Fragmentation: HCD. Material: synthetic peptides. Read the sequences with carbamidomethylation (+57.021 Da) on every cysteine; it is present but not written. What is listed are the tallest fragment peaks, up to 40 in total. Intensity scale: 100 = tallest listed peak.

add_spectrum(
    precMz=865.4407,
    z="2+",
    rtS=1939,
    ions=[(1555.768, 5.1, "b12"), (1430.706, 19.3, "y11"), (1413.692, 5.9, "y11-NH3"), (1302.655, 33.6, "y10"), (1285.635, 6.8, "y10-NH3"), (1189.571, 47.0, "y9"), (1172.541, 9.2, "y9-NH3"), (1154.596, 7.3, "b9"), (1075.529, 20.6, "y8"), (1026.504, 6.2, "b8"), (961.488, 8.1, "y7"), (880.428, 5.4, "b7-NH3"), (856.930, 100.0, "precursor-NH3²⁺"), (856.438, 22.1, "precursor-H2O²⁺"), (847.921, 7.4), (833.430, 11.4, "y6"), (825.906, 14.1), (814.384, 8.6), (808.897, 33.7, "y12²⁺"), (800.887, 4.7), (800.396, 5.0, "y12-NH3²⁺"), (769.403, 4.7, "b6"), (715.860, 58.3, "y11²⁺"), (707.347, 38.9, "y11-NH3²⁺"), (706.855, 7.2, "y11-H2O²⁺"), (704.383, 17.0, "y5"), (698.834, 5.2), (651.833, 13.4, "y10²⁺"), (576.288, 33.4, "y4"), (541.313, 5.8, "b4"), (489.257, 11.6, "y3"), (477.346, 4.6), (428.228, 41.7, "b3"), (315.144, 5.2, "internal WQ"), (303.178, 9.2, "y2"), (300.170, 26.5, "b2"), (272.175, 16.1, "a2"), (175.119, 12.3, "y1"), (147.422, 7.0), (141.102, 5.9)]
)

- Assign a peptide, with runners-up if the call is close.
  LWQINNQEKSWQR
How sure: near certain
Lower-ranked matches: none found